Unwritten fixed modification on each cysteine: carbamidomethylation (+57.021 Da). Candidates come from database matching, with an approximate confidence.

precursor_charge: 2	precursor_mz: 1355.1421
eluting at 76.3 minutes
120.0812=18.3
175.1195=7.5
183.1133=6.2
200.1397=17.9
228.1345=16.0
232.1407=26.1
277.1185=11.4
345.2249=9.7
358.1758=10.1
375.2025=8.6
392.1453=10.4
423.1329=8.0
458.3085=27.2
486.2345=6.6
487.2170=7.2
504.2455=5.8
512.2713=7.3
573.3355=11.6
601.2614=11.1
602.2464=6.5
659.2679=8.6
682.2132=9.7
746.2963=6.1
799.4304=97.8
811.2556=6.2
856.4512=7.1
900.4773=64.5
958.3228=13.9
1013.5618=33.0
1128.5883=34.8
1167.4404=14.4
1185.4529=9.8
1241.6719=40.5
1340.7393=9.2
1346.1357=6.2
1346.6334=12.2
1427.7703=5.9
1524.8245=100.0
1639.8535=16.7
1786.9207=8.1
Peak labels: y1+ +R at 175.1195 | y2+ +G at 232.1407 | y3+ +L at 345.2249 | y4+ +L at 458.3085 | y5+ +D at 573.3355 | y7+ +PE at 799.4304 | y8+ +T at 900.4773 | y9+ +I at 1013.5618 | y10+ +D at 1128.5883 | y11+ +L at 1241.6719 | y12+ +V at 1340.7393 | y13+ +S at 1427.7703 | y14+ +P at 1524.8245 | y15+ +D at 1639.8535 | y16+ +F at 1786.9207 | b2+ +QV at 228.1345 | b3+ +F at 375.2025 | b4+ +E at 504.2455 | b10+ at 1185.4529 | b3-NH3+ at 358.1758 | b4-H2O+ at 486.2345 | b4-NH3+ at 487.2170 | b5-H2O+ at 601.2614 | b5-NH3+ at 602.2464 | b6-NH3+ at 659.2679 | b7-NH3+ at 746.2963 | b10-H2O+ at 1167.4404 | a2+ at 200.1397 | precursor-H2O++ at 1346.1357 | precursor-NH3++ at 1346.6334 | FE internal at 277.1185 | FED internal at 392.1453 | CFD internal at 423.1329 | PSVLD internal at 512.2713 | Imm-F at 120.0812
Leading candidate: QVFEDGSCFDPSVLDITPEDLLGR
Assignment confidence: almost certain
Modified residues: only the fixed ones | Mass error: +2.1 ppm | Matched intensity: 94% | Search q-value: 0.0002 | Source protein: 60S acidic ribosomal protein P0 (LOC116299765, A0A6P8IEL0) | Position in protein: 191-214 | Precursor neutral mass: 2708.270 Da | Stretches of unproven order: Q1-V2, D5-C8, P18-E19

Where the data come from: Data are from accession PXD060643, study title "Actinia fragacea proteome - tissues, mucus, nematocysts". Source organism: Actinia fragacea. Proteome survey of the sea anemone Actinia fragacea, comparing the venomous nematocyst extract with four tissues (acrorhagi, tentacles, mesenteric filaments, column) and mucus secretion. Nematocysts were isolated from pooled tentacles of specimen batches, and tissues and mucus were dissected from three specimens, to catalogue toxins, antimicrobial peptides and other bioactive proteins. Recorded for this sample: extract: SDT buffer protein extract, trypsin digest. Proteolytic enzyme: trypsin. MS2 spectra: HCD, acquired on Q Exactive HF.